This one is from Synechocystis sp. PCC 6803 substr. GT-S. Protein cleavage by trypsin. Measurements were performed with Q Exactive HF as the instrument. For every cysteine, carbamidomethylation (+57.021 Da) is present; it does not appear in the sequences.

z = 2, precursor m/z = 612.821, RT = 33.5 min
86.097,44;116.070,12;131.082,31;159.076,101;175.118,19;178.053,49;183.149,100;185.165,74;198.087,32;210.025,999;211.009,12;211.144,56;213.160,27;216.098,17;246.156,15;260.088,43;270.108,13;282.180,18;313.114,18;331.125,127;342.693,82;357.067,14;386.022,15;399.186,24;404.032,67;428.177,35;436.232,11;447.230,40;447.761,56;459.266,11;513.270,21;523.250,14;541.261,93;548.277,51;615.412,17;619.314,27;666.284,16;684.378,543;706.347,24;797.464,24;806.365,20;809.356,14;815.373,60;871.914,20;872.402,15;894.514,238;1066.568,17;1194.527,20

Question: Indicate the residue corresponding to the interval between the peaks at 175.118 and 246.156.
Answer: gap=71.038; residue=alanine (A); residue mass=71.037

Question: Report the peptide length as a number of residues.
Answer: The peptide has 12 residues.

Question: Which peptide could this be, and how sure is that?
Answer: ASGDPIPQNVAR (prob. 0.99)

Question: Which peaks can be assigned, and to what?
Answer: {"imm L/I": 86.10, "a2": 131.08, "b2": 159.08, "y1": 175.12, "int PI-CO": 183.15, "b3-H2O": 198.09, "int PI": 211.14, "b3": 216.10, "y2": 246.16, "int SGD": 260.09, "int GDP": 270.11, "b4-H2O": 313.11, "b4": 331.13, "y6^2": 342.69, "b5": 428.18, "y8^2": 447.76, "y4": 459.27, "b6-H2O": 523.25, "b6": 541.26, "y6": 684.38, "y7": 797.46, "y8": 894.51, "y10": 1066.57}